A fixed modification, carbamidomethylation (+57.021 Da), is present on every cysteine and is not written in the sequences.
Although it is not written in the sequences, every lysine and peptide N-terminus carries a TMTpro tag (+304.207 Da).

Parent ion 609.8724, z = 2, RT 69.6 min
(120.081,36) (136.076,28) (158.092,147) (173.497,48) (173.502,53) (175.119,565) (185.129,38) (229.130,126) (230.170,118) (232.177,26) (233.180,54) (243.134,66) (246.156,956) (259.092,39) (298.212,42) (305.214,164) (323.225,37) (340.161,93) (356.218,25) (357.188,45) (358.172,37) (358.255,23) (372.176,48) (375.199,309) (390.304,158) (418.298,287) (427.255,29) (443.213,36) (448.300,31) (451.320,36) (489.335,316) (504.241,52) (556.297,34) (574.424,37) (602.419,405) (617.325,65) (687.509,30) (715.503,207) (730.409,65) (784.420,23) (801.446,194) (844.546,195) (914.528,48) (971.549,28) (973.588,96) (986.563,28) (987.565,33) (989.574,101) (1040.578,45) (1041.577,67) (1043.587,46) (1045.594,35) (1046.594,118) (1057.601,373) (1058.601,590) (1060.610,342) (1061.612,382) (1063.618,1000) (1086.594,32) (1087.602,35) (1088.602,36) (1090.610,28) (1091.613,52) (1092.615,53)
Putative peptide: IALLEEAR - uncertain, 50% / LALLEEAR - uncertain, 50%
Leucine and isoleucine cannot be told apart here.
Annotation, assuming the first: 175.12 is y1 +R; 246.16 is y2 +A; 375.20 is y3 +E; 504.24 is y4 +E; 617.33 is y5 +L; 730.41 is y6 +L; 801.45 is y7 +A; 418.30 is b1 +I; 489.34 is b2 +A; 602.42 is b3 +L; 715.50 is b4 +L; 844.55 is b5 +E; 973.59 is b6 +E; 158.09 is y1-NH3; 229.13 is y2-NH3; 357.19 is y3-H2O; 358.17 is y3-NH3; 784.42 is y7-NH3; 390.30 is a1; 574.42 is a3; 687.51 is a4; 185.13 is AL internal; 243.13 is LE internal; 259.09 is EE internal; 298.21 is ALL internal; 356.22 is LLE internal; 372.18 is LEE internal; 427.26 is ALLE internal; 443.21 is LEEA internal; 305.21 is whole tag

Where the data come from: Species sampled: Rattus norvegicus. Conditions of this sample: material: whole brain. Proteins were cut into peptides with trypsin. Run on Orbitrap Fusion, fragmented with HCD.